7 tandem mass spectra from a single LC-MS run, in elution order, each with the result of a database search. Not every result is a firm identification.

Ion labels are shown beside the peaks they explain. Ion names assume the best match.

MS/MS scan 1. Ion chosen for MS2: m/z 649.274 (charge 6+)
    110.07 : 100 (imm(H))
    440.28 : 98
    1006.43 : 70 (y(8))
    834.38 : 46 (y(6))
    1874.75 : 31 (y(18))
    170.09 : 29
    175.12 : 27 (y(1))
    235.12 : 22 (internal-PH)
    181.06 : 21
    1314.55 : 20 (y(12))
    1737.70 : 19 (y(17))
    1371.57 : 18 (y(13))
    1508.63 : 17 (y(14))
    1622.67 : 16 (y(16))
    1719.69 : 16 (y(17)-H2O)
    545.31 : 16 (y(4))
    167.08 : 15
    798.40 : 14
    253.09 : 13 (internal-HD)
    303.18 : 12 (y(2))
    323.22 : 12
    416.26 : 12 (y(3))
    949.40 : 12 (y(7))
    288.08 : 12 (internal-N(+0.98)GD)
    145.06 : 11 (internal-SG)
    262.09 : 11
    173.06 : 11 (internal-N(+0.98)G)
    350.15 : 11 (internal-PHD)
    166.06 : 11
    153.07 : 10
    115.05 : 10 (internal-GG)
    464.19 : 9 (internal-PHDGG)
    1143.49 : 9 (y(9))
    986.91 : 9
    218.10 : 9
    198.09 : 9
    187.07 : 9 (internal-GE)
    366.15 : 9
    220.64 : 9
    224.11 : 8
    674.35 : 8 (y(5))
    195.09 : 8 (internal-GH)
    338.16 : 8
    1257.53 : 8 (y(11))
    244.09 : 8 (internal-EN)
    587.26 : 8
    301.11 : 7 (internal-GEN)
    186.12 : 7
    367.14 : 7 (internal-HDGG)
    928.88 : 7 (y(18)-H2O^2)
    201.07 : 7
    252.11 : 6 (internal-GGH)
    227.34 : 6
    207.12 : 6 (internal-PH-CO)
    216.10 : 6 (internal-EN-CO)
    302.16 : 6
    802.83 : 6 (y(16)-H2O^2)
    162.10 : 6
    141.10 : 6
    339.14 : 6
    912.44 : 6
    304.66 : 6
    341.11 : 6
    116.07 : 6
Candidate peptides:
#1 (+304.21)-NM(+15.99)YSGGENVQMN(+0.98)GDTPHDGGHGGGGHGDC(+57.02)EELQR: 0.80

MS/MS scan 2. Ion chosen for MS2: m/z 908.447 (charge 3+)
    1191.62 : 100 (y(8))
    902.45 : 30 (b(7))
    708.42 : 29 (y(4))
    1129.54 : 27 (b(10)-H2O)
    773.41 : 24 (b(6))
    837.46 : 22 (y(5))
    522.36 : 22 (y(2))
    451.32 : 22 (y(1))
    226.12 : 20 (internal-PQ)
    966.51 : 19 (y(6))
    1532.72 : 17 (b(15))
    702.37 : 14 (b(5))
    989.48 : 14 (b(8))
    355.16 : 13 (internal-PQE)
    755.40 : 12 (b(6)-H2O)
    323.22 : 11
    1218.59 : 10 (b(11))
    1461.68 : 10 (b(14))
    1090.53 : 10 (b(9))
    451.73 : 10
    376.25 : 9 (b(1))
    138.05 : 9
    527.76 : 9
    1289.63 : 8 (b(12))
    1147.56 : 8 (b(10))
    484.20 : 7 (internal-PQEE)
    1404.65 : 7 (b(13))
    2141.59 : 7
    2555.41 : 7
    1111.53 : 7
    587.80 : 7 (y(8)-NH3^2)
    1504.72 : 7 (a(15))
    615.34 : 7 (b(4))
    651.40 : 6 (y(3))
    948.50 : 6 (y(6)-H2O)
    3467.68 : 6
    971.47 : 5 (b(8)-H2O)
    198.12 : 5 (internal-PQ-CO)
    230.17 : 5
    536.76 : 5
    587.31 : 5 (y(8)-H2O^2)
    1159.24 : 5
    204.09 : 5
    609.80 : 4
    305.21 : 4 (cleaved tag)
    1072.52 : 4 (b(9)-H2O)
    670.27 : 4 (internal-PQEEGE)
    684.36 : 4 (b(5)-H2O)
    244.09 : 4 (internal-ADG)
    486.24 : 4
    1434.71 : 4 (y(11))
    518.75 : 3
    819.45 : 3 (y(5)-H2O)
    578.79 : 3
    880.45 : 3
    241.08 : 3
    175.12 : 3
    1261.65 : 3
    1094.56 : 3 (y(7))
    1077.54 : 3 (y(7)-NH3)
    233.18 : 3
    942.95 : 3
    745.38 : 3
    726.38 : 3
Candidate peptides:
#1 (+304.21)-AGE(-18.01)ASAESTGAADGAPQEEGEAK(+304.21): 0.80

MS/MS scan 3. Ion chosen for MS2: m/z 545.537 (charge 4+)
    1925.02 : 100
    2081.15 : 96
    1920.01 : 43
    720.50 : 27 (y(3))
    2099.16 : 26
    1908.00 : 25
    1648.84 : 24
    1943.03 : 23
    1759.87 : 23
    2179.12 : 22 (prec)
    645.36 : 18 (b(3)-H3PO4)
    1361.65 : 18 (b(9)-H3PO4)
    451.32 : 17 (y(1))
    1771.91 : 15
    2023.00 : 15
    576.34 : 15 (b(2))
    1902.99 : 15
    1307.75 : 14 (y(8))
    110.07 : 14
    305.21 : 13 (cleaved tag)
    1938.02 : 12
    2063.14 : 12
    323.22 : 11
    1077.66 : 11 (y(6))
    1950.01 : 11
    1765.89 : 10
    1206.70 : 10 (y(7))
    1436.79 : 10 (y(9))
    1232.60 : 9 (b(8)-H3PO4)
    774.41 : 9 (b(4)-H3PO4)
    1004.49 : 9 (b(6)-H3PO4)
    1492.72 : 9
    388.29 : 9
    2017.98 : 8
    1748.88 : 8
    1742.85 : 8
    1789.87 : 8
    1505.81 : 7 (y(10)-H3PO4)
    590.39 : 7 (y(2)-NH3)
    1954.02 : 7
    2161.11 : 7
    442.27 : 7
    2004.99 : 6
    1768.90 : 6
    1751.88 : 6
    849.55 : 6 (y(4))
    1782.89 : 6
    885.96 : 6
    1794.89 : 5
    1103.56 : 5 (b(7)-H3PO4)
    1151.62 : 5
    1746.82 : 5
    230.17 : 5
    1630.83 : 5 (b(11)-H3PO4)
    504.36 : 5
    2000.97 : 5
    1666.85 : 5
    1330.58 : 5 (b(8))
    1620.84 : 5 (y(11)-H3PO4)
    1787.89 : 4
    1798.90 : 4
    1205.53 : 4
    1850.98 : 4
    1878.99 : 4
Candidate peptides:
#1 (+304.21)-RDS(+79.97)ETEVEELRK(+304.21): 0.98

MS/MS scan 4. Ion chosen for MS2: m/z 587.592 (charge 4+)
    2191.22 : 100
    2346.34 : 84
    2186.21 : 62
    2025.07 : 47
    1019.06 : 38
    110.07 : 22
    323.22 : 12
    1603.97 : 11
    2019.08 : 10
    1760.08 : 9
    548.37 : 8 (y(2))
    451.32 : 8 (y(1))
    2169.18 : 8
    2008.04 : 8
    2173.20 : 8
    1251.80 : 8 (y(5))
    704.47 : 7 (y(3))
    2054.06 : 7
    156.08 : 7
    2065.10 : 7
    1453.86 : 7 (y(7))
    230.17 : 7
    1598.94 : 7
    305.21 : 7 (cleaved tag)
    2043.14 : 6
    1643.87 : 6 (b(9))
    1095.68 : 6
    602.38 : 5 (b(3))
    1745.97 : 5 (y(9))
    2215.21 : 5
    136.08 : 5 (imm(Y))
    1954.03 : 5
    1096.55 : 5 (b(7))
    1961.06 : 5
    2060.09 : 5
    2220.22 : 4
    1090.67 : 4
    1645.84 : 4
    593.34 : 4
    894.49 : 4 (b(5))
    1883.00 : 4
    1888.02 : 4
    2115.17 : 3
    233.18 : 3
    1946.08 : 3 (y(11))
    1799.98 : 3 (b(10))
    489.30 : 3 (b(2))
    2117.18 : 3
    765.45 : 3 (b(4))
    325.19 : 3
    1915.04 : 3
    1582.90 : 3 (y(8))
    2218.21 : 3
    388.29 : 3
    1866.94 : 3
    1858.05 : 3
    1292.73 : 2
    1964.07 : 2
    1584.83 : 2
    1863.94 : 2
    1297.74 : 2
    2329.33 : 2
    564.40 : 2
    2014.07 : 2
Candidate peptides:
#1 (+304.21)-PSLYESDK(+304.21)DRPK(+304.21): 0.90

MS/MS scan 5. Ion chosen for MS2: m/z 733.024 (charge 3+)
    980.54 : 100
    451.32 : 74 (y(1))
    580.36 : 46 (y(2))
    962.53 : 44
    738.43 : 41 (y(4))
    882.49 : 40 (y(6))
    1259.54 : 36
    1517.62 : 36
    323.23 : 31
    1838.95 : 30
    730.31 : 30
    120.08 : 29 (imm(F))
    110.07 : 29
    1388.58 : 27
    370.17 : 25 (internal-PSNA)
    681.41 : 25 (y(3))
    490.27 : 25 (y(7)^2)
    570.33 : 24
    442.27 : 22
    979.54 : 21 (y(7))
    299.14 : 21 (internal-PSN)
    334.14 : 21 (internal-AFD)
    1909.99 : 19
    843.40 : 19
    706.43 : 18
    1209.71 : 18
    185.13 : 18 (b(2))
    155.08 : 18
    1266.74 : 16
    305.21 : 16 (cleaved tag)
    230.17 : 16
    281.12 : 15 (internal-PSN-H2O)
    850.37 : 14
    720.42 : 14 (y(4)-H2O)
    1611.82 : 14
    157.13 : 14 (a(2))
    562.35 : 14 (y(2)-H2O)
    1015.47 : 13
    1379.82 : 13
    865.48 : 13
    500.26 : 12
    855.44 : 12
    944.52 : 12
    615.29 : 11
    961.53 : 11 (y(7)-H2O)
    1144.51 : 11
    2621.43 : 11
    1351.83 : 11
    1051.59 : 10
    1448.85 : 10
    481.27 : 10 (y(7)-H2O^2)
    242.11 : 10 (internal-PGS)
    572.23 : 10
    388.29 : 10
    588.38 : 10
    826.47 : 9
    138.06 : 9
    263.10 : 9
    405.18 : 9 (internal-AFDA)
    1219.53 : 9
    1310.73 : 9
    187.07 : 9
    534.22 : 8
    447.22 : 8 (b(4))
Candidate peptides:
#1 IAFDAESDPSNAPGSGTEK(+304.21): 0.90

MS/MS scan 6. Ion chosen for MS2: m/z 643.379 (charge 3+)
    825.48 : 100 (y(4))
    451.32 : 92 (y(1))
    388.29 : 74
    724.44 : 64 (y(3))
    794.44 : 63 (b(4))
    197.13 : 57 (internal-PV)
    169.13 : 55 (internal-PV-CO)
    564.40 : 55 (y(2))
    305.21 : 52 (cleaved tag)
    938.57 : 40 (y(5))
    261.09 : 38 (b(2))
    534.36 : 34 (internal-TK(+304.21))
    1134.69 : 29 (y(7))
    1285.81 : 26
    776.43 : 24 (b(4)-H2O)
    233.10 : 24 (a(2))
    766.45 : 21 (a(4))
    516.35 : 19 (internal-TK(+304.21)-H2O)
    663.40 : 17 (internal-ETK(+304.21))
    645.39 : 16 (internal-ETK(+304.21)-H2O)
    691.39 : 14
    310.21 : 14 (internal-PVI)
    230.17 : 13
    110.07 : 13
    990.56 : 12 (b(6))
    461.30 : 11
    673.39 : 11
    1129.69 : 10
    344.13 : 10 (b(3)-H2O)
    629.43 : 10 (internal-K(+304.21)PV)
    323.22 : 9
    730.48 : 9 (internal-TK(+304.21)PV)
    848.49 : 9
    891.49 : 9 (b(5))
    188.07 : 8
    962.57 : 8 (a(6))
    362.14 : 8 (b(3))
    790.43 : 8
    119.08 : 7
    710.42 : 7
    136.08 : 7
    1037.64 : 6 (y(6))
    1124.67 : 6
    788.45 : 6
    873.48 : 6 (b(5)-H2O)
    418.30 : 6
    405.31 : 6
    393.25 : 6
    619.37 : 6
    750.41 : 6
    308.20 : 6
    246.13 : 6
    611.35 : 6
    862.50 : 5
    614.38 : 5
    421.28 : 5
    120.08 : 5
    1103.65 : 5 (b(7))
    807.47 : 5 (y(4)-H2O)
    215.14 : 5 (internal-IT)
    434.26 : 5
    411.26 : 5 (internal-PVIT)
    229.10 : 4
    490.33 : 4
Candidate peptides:
#1 METK(+304.21)PVITC(+57.02)LK(+304.21): 0.99

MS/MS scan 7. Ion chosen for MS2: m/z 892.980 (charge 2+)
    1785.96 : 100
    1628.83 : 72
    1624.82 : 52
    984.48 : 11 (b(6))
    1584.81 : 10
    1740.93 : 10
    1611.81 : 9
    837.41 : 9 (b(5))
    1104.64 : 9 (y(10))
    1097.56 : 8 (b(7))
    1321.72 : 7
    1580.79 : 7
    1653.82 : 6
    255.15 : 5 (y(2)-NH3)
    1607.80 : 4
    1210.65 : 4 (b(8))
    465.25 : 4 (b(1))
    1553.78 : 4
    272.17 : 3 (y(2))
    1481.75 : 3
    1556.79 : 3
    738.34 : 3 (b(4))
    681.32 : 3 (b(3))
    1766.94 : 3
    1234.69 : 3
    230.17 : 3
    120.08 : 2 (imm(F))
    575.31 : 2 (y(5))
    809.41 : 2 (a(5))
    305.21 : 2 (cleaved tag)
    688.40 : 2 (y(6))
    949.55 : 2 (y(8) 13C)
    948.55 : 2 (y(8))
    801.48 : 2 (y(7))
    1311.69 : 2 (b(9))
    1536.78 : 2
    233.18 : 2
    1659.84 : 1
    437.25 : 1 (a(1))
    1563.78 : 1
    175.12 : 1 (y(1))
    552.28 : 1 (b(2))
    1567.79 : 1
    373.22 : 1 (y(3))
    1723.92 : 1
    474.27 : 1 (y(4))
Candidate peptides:
#1 (+304.21)-C(+57.02)SEGVFLLTTTPR: 0.99

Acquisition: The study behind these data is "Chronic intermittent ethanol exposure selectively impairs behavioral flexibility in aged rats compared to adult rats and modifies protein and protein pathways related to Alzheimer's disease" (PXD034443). Biological source: Rattus norvegicus. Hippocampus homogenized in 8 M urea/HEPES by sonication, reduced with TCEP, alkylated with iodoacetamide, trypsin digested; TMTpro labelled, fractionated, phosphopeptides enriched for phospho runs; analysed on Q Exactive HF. Recorded for this sample: material: hippocampus; time: young adult (8 weeks old at start); tmt mix: ethanol gavage and water gavage rats; fraction: 7. Peptides were generated by digestion with trypsin. The mass spectrometer was Q Exactive HF.